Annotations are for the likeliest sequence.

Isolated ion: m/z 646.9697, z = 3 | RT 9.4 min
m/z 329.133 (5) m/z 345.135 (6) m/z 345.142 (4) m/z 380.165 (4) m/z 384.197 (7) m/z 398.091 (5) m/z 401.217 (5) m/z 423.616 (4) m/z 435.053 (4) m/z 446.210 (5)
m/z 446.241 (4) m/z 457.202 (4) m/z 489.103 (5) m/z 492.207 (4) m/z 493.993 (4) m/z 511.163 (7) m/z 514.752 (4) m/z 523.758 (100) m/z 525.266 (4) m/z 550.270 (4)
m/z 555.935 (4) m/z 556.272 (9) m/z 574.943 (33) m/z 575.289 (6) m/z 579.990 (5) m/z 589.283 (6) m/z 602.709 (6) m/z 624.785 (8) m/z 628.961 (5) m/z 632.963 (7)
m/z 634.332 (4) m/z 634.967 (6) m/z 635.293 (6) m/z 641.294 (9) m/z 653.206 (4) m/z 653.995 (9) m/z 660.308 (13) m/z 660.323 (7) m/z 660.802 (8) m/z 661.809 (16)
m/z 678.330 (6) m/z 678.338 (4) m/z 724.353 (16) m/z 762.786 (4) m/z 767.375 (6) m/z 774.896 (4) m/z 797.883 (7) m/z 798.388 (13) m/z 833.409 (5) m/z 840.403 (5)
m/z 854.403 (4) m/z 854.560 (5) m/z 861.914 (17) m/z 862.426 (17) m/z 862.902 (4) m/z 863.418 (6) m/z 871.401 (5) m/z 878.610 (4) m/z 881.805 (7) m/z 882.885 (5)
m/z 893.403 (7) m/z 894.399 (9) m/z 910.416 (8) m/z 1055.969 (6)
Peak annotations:
  345.142 b(4)
  401.217 y(3)
  492.207 b(5)
  514.752 y(8)-18(2+)
  523.758 y(8)(2+)
  574.943 y(15)(3+)
  589.283 b(11)(2+)
  624.785 y(10)(2+)
  641.294 precursor-17(3+)
  660.308 y(11)(2+)
  724.353 y(12)(2+)
  797.883 y(13)(2+)
  798.388 y(13)(2+)+i
  833.409 y(14)(2+)
  861.914 y(15)(2+)
  882.885 b(16)(2+)
  893.403 b(9)
Best candidate: SEGAFKASDQREMTPER
Match probability: 99%
Modifications: none; Chemical formula: C79H127N25O30S; Error: -1.5 ppm; Matched intensity: 48%; Order not shown by the fragments: S1-E2, S8-D9, Q10-R11, E12-T14, P15-E16

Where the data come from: The sample was prepared from Mus musculus. The peptides were analyzed without enzymatic digestion. Spectra from timsTOF HT.